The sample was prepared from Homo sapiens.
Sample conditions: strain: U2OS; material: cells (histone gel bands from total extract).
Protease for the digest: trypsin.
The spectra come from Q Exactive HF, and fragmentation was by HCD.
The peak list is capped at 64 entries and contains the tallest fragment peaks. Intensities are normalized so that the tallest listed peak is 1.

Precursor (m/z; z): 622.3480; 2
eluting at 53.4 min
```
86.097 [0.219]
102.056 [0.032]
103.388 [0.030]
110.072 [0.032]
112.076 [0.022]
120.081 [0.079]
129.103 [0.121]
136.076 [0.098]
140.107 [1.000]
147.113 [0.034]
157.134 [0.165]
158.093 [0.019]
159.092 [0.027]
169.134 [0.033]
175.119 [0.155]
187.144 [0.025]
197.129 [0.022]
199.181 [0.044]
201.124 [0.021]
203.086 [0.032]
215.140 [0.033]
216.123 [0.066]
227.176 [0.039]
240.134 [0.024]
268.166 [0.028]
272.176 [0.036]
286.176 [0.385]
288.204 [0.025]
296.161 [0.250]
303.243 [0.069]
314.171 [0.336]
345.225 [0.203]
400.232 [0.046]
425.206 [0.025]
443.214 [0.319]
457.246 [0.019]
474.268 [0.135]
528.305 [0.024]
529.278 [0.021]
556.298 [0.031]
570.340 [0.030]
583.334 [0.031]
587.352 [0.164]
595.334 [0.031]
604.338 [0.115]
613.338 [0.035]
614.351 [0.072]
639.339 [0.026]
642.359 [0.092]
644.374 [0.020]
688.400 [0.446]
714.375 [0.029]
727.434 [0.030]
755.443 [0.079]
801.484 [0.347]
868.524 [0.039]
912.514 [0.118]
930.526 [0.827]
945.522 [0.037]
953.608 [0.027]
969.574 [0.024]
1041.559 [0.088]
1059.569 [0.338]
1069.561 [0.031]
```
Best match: K(prop)EELTLEGIR
Match probability: 90%
Modified residues: propionylation on K1 | Chemical formula: C54H94N14O19 | Calculated mass: 1242.6820 Da | Error: -0.4 ppm | Cleavages seen: 9 of 9 | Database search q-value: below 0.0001 | Protein match: Eukaryotic initiation factor 4A-I (EIF4A1, P60842) | Position in protein: 238-247 | Observed mass: 1242.681 Da | Residues the ladder does not order: none
Explained peaks:
```
86.097 [0.219] (imm(L/I))
102.056 [0.032] (imm(E))
103.388 [0.030] (none)
110.072 [0.032] (none)
112.076 [0.022] (none)
120.081 [0.079] (none)
129.103 [0.121] (none)
136.076 [0.098] (none)
140.107 [1.000] (none)
147.113 [0.034] (none)
157.134 [0.165] (a1)
158.093 [0.019] (y1-NH3)
159.092 [0.027] (none)
169.134 [0.033] (none)
175.119 [0.155] (y1)
187.144 [0.025] (internal-LT-CO)
197.129 [0.022] (internal-LT-H2O)
199.181 [0.044] (none)
201.124 [0.021] (none)
203.086 [0.032] (none)
215.140 [0.033] (internal-LT)
216.123 [0.066] (none)
227.176 [0.039] (none)
240.134 [0.024] (none)
268.166 [0.028] (none)
272.176 [0.036] (none)
286.176 [0.385] (a2)
288.204 [0.025] (y2)
296.161 [0.250] (b2-H2O)
303.243 [0.069] (none)
314.171 [0.336] (b2)
345.225 [0.203] (y3)
400.232 [0.046] (none)
425.206 [0.025] (b3-H2O)
443.214 [0.319] (b3)
457.246 [0.019] (y4-NH3)
474.268 [0.135] (y4)
528.305 [0.024] (a4)
529.278 [0.021] (none)
556.298 [0.031] (b4)
570.340 [0.030] (none)
583.334 [0.031] (none)
587.352 [0.164] (y5)
595.334 [0.031] (none)
604.338 [0.115] (none)
613.338 [0.035] (precursor-H2O^2)
614.351 [0.072] (none)
639.339 [0.026] (b5-H2O)
642.359 [0.092] (none)
644.374 [0.020] (none)
688.400 [0.446] (y6)
714.375 [0.029] (none)
727.434 [0.030] (none)
755.443 [0.079] (none)
801.484 [0.347] (y7)
868.524 [0.039] (none)
912.514 [0.118] (y8-H2O)
930.526 [0.827] (y8)
945.522 [0.037] (none)
953.608 [0.027] (none)
969.574 [0.024] (none)
1041.559 [0.088] (y9-H2O)
1059.569 [0.338] (y9)
1069.561 [0.031] (none)
```